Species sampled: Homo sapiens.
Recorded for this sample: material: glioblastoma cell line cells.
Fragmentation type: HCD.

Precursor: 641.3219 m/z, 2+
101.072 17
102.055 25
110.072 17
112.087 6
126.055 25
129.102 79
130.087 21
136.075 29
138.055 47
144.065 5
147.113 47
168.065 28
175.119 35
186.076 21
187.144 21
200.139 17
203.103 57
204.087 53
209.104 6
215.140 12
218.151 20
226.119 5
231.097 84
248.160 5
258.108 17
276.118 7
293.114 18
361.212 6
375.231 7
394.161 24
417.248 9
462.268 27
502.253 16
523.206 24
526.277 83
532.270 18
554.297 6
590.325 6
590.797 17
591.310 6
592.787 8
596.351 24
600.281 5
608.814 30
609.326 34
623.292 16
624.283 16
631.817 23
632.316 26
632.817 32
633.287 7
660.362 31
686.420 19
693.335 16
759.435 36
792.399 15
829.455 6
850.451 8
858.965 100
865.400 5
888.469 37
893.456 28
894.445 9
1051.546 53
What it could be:
* TEYEVKDQAAK: 99%
PTMs: none; Theoretical neutral mass: 1280.6248 Da; Matched intensity: 52%; Backbone bonds with an ion: 9 of 10; Protein's organism: Homo sapiens
Explained peaks:
101.072 17 Q immonium
102.055 25 E immonium
110.072 17 ?
112.087 6 ?
126.055 25 ?
129.102 79 y1-18
130.087 21 y1-17
136.075 29 Y immonium
138.055 47 ?
144.065 5 ?
147.113 47 y1
168.065 28 ?
175.119 35 ?
186.076 21 ?
187.144 21 ?
200.139 17 y2-18
203.103 57 a2
204.087 53 ?
209.104 6 ?
215.140 12 ?
218.151 20 y2
226.119 5 ?
231.097 84 b2
248.160 5 ?
258.108 17 ?
276.118 7 ?
293.114 18 internal-EY
361.212 6 ?
375.231 7 ?
394.161 24 b3
417.248 9 y4
462.268 27 ?
502.253 16 ?
523.206 24 b4
526.277 83 y9^2
532.270 18 y5
554.297 6 ?
590.325 6 ?
590.797 17 y10^2
591.310 6 ?
592.787 8 ?
596.351 24 ?
600.281 5 ?
608.814 30 ?
609.326 34 ?
623.292 16 ?
624.283 16 ?
631.817 23 ?
632.316 26 precursor-18^2
632.817 32 precursor-17^2
633.287 7 ?
660.362 31 y6
686.420 19 ?
693.335 16 ?
759.435 36 y7
792.399 15 ?
829.455 6 ?
850.451 8 ?
858.965 100 ?
865.400 5 b7
888.469 37 y8
893.456 28 ?
894.445 9 ?
1051.546 53 y9